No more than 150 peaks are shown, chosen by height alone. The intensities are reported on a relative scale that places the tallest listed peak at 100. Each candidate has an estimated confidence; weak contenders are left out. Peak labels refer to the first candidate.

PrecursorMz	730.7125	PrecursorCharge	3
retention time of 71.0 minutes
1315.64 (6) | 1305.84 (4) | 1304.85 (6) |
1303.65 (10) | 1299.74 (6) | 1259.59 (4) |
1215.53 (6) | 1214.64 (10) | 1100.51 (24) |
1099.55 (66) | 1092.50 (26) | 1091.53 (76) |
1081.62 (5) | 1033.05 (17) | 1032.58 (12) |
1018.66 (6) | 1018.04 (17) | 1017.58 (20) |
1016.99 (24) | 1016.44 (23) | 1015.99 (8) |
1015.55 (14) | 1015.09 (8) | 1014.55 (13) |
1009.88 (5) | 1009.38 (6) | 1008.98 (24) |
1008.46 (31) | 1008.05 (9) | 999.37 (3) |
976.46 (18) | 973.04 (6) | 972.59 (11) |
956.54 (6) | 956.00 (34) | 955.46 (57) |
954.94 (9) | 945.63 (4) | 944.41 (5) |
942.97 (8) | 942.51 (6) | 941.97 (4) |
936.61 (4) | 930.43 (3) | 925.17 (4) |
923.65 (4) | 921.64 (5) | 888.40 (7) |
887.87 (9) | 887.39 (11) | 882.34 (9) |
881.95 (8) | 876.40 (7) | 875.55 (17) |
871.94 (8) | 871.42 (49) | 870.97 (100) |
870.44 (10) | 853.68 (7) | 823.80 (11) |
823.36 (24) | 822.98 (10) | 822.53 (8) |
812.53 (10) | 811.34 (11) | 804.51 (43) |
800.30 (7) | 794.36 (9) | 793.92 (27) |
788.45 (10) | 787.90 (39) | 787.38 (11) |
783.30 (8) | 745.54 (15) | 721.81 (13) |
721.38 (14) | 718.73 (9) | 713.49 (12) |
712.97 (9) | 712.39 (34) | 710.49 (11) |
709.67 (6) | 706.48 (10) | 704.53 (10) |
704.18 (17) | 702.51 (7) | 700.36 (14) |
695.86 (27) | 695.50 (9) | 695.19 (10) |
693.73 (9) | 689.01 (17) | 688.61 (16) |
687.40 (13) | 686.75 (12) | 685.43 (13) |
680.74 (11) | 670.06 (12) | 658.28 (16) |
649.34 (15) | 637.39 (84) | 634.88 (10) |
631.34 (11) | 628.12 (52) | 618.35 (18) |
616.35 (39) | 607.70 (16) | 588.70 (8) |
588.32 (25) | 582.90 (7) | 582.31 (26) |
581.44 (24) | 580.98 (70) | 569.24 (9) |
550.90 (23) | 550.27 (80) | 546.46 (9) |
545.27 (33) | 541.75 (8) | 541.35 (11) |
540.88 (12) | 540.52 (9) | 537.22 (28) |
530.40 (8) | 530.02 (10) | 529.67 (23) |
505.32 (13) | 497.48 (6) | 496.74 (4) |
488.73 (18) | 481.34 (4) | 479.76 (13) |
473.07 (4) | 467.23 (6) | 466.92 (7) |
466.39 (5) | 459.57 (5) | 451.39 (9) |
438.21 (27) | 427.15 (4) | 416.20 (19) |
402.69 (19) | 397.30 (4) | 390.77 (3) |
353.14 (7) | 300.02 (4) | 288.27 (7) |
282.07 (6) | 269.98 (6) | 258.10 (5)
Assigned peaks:
288.27  y2
416.20  y3
545.27  y4
616.35  y5
887.39  y8
1099.55  y10
550.27  y10²⁺
1214.64  y11
607.70  y11²⁺
1315.64  y12
658.28  y12²⁺
693.73  y13²⁺
505.32  b2
618.35  b3
804.51  b5
875.55  b6
976.46  b7
1091.53  b8
1303.65  b10
695.86  b11²⁺
787.90  b13²⁺
823.36  b14²⁺
887.87  b15²⁺
1008.46  b17²⁺
712.39  y6-NH3
546.46  y4 13C
876.40  b6 13C
1092.50  b8 13C
1100.51  y10 13C
1215.53  y11 13C
Peptide candidates: {"[+304.2071]-EALGEATDPDSALAEQLR": "99%"}
Modified residues: a TMTpro tag on the N-terminus
Measured neutral mass: 2189.116 Da
Residues whose order the peaks leave open: E1-A2, G4-E5, P9-D10, A12-L13

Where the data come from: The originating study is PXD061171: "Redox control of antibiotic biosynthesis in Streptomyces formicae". The sample was taken from Streptomyces formicae. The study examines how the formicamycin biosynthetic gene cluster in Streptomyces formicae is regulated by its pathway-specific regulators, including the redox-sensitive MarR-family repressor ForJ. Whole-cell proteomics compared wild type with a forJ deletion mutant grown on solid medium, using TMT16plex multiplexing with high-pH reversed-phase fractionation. Conditions of this sample: material: whole-cell biomass; medium: SFM agar; time: 5 days growth. The proteins had been digested by trypsin. Fragmentation: CID; instrument: Orbitrap Eclipse. Low-resolution MS/MS; allow 0.5 m/z on fragment masses.